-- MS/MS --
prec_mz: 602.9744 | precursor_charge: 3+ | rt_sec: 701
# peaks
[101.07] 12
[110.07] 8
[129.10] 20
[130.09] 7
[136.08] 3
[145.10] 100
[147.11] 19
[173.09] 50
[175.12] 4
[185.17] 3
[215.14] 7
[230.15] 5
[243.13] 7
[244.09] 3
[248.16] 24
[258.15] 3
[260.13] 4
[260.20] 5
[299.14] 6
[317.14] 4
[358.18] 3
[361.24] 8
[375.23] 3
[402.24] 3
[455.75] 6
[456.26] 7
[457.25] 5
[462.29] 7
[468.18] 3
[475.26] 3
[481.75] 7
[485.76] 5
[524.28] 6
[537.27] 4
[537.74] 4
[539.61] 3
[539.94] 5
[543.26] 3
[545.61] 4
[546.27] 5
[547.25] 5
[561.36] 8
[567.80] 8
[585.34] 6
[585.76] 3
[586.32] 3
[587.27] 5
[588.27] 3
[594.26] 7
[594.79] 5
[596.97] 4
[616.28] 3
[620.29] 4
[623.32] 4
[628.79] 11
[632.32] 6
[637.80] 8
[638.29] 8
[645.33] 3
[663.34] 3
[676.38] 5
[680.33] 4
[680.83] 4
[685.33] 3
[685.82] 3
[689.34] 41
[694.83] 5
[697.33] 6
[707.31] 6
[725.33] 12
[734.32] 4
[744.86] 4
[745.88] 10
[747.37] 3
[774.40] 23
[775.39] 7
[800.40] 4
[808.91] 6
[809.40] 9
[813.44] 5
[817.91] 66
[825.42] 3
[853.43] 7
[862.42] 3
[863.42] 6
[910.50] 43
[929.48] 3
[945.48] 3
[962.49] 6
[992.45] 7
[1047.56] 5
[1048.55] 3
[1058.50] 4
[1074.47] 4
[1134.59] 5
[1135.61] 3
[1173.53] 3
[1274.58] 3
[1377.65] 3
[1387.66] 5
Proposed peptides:
- TASGINESHPHDVTITK [99%]
Mods: none | Calculated mass: 1805.8908 Da | Precursor error: +5.8 ppm | Cleavages seen: 16 of 16 | Taxon: Cellulophaga lytica | Measured neutral mass: 1805.901 Da | Specificity: one end was not made by the enzyme | Order not shown by the fragments: none
Labelled peaks:
110.07 immonium H
129.10 y1-H2O
130.09 y1-NH3
145.10 a2
147.11 y1
173.09 b2
215.14 int(TI)
230.15 y2-H2O
244.09 int(NE)
248.16 y2
258.15 int(SGI)
260.13 b3
299.14 b4-H2O
317.14 b4
361.24 y3
455.75 y8++
456.26 y8++ iso1
462.29 y4
468.18 int(NESH)
524.28 y9++
545.61 y15+++
561.36 y5
567.80 y10++
596.97 precursor-H2O+++
623.32 y11-H2O++
632.32 y11++
663.34 int(PHDVTI)
676.38 y6
680.33 y12-H2O++
680.83 y12-NH3++
689.34 y12++
745.88 y13++
774.40 y14++
808.91 y15-H2O++
809.40 y15-NH3++
813.44 y7
817.91 y15++
853.43 y16++
910.50 y8
1047.56 y9
1134.59 y10

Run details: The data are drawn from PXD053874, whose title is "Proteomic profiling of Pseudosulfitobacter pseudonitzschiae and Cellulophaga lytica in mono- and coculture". Organisms in this study: Cellulophaga lytica and Pseudosulfitobacter pseudonitzschiae. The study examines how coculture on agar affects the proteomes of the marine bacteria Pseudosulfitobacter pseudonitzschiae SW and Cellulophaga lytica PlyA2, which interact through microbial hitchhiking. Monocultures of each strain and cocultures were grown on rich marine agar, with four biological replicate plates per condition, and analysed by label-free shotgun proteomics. Protein cleavage by trypsin. How were the spectra acquired? On Orbitrap Exploris 480, using HCD.